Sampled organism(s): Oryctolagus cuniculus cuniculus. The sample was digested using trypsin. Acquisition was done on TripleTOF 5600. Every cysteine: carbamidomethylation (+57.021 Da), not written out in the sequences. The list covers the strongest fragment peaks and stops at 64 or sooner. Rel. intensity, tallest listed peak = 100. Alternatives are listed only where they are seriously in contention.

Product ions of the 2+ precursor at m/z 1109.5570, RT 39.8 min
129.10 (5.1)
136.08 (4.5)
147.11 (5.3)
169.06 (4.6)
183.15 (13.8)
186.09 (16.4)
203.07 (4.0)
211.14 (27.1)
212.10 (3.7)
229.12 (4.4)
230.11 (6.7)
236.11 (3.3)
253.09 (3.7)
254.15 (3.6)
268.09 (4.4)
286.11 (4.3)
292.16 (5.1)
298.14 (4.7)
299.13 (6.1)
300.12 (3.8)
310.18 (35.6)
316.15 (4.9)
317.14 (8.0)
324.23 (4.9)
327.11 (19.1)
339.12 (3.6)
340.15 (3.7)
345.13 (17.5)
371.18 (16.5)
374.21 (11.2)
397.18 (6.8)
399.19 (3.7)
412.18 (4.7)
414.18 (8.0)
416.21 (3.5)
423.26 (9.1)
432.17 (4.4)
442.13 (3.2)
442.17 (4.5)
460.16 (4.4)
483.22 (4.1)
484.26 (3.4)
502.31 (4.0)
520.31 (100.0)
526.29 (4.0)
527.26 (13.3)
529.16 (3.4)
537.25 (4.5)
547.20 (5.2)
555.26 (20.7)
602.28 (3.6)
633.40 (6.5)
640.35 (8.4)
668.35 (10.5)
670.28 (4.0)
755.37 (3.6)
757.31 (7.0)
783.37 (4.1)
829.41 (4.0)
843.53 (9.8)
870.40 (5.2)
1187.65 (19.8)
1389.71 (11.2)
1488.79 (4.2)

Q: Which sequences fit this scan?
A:
#1 GQLDSTQVSDPSCPLIPLYK, almost certain

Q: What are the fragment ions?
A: 147.11 -> y1 | 310.18 -> y2 | 423.26 -> y3 | 520.31 -> y4 | 633.40 -> y5 | 843.53 -> y7 | 1187.65 -> y10 | 1389.71 -> y12 | 1488.79 -> y13 | 186.09 -> b2 | 602.28 -> b6 | 829.41 -> b8 | 129.10 -> y1-H2O | 292.16 -> y2-H2O | 169.06 -> b2-NH3 | 397.18 -> b4-NH3 | 483.22 -> b5-H2O | 183.15 -> internal PL-CO | 203.07 -> internal DS | 211.14 -> internal PL | 212.10 -> internal TQ-H2O | 230.11 -> internal TQ | 300.12 -> internal SDP | 324.23 -> internal PLI | 399.19 -> internal VSDP | 432.17 -> internal DSTQ | 484.26 -> internal CPLI | 555.26 -> internal PSCPL | 668.35 -> internal PSCPLI | 136.08 -> Y immonium

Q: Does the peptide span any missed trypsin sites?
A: Zero.

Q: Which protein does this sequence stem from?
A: Carboxypeptidase M (CPM, G1U245), residues 405 to 424 (other genes whose proteins hold it: 1).

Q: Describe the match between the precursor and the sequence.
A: From the calculated m/z, 1109.5566, an error of +0.3 ppm follows.

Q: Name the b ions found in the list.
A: b2, b6 and b8.